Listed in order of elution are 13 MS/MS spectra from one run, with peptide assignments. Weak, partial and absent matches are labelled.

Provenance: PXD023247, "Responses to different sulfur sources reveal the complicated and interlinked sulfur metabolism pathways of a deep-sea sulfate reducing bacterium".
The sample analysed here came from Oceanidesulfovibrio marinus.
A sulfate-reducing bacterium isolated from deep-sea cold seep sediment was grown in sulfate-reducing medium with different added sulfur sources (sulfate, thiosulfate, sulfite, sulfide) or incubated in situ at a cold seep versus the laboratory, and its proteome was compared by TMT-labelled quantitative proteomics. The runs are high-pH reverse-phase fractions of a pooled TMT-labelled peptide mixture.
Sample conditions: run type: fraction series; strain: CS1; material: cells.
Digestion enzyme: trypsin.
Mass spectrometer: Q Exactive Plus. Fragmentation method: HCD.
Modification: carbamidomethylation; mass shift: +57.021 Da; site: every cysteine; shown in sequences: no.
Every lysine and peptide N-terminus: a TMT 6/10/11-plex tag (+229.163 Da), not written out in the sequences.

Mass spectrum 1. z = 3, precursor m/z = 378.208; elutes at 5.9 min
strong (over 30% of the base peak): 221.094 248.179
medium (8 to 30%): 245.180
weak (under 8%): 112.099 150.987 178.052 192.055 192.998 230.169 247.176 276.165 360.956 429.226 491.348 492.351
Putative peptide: unidentified

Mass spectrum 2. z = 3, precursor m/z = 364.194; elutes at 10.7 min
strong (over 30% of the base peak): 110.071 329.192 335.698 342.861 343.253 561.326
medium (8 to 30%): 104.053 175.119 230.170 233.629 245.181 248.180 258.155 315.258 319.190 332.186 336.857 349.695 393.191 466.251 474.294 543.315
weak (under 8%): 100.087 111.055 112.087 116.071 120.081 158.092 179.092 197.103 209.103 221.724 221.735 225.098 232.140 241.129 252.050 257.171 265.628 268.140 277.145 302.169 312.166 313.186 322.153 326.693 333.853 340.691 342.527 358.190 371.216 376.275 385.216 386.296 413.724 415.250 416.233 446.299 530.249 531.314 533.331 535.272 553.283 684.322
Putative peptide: LMSHAM[Oxidation]R
Chance of being right: 0.99
Modified residues: oxidation on M6; Calculated mass: 1089.5626 Da; Bond coverage: 6 of 6; Protein match: Protein RecA (recA, A0ABX6NL52); Location: 176-182
Fragment matches:
- 175.119: y1
- 322.153: y2
- 393.191: y3
- 530.249: y4
- 265.628: y4^2
- 343.253: b1
- 474.294: b2
- 561.326: b3
- 349.695: b4^2
- 385.216: b5^2
- 158.092: y1-NH3
- 258.155: y2-CH4SO
- 329.192: y3-CH4SO
- 466.251: y4-CH4SO
- 233.629: y4-CH4SO^2
- 553.283: y5-CH4SO
- 684.322: y6-CH4SO
- 543.315: b3-H2O
- 340.691: b4-H2O^2
- 315.258: a1
- 446.299: a2
- 533.331: a3
- 342.861: precursor-CH4SO^3
- 358.190: precursor-H2O^3
- 197.103: SH-CO internal
- 209.103: HA internal
- 225.098: SH internal
- 104.053: imm. M
- 110.071: imm. H
- 112.087: imm. R-NH3
- 230.170: intact tag

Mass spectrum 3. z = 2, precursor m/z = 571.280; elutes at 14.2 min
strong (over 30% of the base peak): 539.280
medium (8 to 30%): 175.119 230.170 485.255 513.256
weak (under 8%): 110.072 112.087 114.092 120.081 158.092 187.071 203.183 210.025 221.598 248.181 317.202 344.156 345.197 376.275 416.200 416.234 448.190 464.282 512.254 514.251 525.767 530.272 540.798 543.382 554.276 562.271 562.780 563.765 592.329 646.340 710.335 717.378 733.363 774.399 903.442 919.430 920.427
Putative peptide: DAM[Oxidation]FAGER
Chance of being right: 0.90
Modified residues: oxidation on M3; Calculated mass: 1140.5436 Da; Bond coverage: 4 of 7; Protein match: Glucose-6-phosphate isomerase (pgi, A0ABX6NKC6); Location: 77-84
Fragment matches:
- 175.119: y1
- 345.197: b1
- 416.234: b2
- 710.335: b4
- 158.092: y1-NH3
- 344.156: y3-NH3
- 733.363: y7-CH4SO
- 646.340: b4-CH4SO
- 717.378: b5-CH4SO
- 774.399: b6-CH4SO
- 903.442: b7-CH4SO
- 317.202: a1
- 539.280: precursor-CH4SO^2
- 562.271: precursor-H2O^2
- 112.087: imm. R-NH3
- 120.081: imm. F
- 230.170: intact tag

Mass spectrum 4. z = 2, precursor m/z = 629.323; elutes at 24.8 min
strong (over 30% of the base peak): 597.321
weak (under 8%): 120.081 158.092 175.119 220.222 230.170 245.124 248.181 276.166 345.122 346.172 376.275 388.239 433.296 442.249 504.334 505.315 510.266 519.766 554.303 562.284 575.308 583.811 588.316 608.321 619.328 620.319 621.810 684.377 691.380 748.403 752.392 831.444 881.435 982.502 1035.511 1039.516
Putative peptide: M[Oxidation]ELEFTSR
Chance of being right: 0.90
Modified residues: oxidation on M1; Calculated mass: 1256.6274 Da; Bond coverage: 5 of 7
Fragment matches:
- 175.119: y1
- 510.266: y4
- 752.392: y6
- 881.435: y7
- 619.328: b3
- 158.092: y1-NH3
- 245.124: y2-NH3
- 346.172: y3-NH3
- 442.249: b2-CH4SO
- 684.377: b4-CH4SO
- 831.444: b5-CH4SO
- 597.321: precursor-CH4SO^2
- 620.319: precursor-H2O^2
- 120.081: imm. F
- 230.170: intact tag

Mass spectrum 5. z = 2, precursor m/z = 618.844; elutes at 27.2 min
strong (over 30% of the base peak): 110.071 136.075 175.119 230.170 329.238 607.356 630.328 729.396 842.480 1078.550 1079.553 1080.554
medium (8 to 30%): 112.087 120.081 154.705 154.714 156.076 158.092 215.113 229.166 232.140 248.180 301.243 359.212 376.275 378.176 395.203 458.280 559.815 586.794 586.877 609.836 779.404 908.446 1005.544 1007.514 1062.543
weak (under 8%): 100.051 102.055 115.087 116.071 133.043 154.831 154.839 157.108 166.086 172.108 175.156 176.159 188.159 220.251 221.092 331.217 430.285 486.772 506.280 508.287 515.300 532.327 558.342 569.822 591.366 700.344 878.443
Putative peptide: VEGDVLYGR
Chance of being right: 0.99
Modified residues: only the fixed ones; Calculated mass: 1235.6713 Da; Bond coverage: 8 of 8
Fragment matches:
- 175.119: y1
- 232.140: y2
- 395.203: y3
- 508.287: y4
- 607.356: y5
- 779.404: y7
- 908.446: y8
- 329.238: b1
- 458.280: b2
- 515.300: b3
- 630.328: b4
- 729.396: b5
- 842.480: b6
- 1005.544: b7
- 157.108: y1-H2O
- 158.092: y1-NH3
- 215.113: y2-NH3
- 378.176: y3-NH3
- 301.243: a1
- 430.285: a2
- 609.836: precursor-H2O^2
- 221.092: YG internal
- 102.055: imm. E
- 112.087: imm. R-NH3
- 136.075: imm. Y
- 230.170: intact tag

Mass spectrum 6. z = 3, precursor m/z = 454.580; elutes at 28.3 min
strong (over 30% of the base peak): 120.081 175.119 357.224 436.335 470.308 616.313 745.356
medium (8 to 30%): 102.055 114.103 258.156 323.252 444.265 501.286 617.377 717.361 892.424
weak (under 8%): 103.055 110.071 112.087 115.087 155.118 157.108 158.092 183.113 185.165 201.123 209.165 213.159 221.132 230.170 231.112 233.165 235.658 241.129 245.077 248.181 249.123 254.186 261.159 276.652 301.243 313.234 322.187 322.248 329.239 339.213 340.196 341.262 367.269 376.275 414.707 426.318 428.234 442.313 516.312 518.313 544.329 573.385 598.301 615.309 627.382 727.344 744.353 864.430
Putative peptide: no confident match

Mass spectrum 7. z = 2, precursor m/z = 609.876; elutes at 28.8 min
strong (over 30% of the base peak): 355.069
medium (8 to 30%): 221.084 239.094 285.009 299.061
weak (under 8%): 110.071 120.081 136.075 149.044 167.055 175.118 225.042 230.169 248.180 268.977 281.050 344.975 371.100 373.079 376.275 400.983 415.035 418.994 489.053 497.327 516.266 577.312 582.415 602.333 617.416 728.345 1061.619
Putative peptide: SVADLAGK
Chance of being right: 0.90
Modified residues: only the fixed ones; Calculated mass: 1217.7385 Da; Bond coverage: 2 of 7; Protein match: Amino acid ABC transporter substrate-binding protein (DQK91_12575, A0A6P1ZHA6); Location: 135-142
Fragment matches:
- 376.275: y1
- 617.416: y4
- 602.333: b4
- 230.169: intact tag

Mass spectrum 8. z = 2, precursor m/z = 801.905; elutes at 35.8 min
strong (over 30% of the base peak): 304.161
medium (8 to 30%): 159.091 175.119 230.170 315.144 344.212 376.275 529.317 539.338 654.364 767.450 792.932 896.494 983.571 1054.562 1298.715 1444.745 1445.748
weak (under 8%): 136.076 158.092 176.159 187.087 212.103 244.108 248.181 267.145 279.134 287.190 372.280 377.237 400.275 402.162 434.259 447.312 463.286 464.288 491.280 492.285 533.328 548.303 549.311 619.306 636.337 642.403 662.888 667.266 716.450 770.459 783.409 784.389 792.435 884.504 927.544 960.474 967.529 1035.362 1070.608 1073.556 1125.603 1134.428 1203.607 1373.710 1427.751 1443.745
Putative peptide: unknown

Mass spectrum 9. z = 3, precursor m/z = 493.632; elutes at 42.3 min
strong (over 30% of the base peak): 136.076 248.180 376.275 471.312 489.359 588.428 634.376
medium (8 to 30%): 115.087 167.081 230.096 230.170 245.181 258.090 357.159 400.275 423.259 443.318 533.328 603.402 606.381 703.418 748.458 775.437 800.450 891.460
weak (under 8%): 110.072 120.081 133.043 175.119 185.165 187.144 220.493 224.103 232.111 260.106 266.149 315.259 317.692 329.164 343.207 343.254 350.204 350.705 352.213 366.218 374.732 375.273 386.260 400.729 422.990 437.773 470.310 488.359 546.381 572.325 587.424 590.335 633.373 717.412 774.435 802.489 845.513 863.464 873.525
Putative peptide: LGAYPCVLK
Chance of being right: 0.99
Modified residues: only the fixed ones; Calculated mass: 1477.8733 Da; Bond coverage: 8 of 8; Protein match: CTP synthase (pyrG, A0A6P1ZC07); Location: 443-451
Fragment matches:
- 376.275: y1
- 489.359: y2
- 245.181: y2^2
- 588.428: y3
- 748.458: y4
- 374.732: y4^2
- 845.513: y5
- 423.259: y5^2
- 343.254: b1
- 400.275: b2
- 471.312: b3
- 634.376: b4
- 891.460: b6
- 366.218: y4-NH3^2
- 315.259: a1
- 443.318: a3
- 606.381: a4
- 863.464: a6
- 230.096: PC-CO internal
- 232.111: CV-CO internal
- 258.090: PC internal
- 260.106: CV internal
- 357.159: PCV internal
- 133.043: imm. C(cam)
- 136.076: imm. Y
- 230.170: intact tag
Further peaks fit a co-eluting peptide: VGFPSGVGGLK [z=3] - b2 386.260, b3 533.328, y3 546.381, y4 603.402, b5 717.412, b6 774.435

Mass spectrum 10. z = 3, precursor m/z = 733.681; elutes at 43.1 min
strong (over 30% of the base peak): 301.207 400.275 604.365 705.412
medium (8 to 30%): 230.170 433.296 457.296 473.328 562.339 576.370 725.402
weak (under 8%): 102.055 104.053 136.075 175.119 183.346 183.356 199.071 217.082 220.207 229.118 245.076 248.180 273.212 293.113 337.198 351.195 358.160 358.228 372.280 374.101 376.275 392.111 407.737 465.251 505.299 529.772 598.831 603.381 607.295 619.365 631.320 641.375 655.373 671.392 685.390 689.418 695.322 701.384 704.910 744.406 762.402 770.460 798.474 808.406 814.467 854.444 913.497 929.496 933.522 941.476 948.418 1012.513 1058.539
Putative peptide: EM[Oxidation]TPDEAGDSLLEMM[Oxidation]LR
Chance of being right: 0.45
Next best: EM[Oxidation]TPDEAGDSLLEM[Oxidation]MLR, probability 0.40
The site of the modification is ambiguous.
Protein match: D-galactarate dehydratase (DQK91_14340, A0A6P1ZDD1); Location: 344-360
Fragment matches (top candidate):
- 175.119: y1
- 695.322: y5
- 808.406: y6
- 607.295: b3
- 948.418: b6
- 631.320: y5-CH4SO
- 744.406: y6-CH4SO
- 102.055: imm. E
- 104.053: imm. M
- 230.170: intact tag
Further peaks fit a co-eluting peptide: AM[Oxidation]GPVIDEMASEYEGK [z=3] - y1 376.275, y2 433.296, y3 562.339, b5 701.384, y4 725.402, b6 814.467, y5 854.444, b7 929.496, y6 941.476, y7 1012.513, b8 1058.539

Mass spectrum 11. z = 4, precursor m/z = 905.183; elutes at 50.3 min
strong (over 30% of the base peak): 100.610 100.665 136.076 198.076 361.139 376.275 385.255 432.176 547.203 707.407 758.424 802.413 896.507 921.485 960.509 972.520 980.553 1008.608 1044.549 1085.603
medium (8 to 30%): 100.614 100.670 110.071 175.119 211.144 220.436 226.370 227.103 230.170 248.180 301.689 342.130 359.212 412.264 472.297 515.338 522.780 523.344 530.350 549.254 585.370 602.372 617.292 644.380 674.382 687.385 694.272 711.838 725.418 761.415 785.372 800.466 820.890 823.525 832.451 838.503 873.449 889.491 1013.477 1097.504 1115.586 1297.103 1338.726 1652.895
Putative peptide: unidentified

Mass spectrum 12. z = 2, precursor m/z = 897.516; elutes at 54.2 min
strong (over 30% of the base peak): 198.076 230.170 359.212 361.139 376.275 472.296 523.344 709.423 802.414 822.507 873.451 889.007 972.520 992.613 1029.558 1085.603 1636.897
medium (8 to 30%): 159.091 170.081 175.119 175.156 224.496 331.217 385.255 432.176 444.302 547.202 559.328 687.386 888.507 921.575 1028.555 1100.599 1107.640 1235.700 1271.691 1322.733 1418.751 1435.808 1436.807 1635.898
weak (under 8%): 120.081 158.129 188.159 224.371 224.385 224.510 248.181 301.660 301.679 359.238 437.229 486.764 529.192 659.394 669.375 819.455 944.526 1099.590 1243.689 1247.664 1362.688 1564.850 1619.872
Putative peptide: ELSQDAVLWFK
Chance of being right: 0.99
Modified residues: only the fixed ones; Calculated mass: 1793.0129 Da; Bond coverage: 10 of 10; Protein match: DUF4198 domain-containing protein (DQK91_18590, A0A6P1ZCS2); Location: 258-268
Fragment matches:
- 376.275: y1
- 523.344: y2
- 709.423: y3
- 822.507: y4
- 921.575: y5
- 992.613: y6
- 1107.640: y7
- 1235.700: y8
- 1322.733: y9
- 1435.808: y10
- 359.212: b1
- 472.296: b2
- 559.328: b3
- 687.386: b4
- 802.414: b5
- 873.451: b6
- 972.520: b7
- 1085.603: b8
- 1271.691: b9
- 1418.751: b10
- 669.375: b4-H2O
- 331.217: a1
- 444.302: a2
- 659.394: a4
- 944.526: a7
- 1243.689: a9
- 888.507: precursor-H2O^2
- 889.007: precursor-NH3^2
- 120.081: imm. F
- 159.091: imm. W
- 230.170: intact tag
- 1436.807: y10 iso1

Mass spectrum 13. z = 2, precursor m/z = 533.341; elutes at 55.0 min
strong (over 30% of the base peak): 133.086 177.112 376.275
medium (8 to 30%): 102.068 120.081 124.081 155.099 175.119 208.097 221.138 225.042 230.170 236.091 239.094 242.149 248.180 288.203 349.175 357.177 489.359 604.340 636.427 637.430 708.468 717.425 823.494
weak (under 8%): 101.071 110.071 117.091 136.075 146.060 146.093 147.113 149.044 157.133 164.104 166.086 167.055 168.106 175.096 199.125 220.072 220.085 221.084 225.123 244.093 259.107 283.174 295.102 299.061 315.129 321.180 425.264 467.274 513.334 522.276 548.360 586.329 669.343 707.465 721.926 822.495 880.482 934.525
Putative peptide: no peptide assigned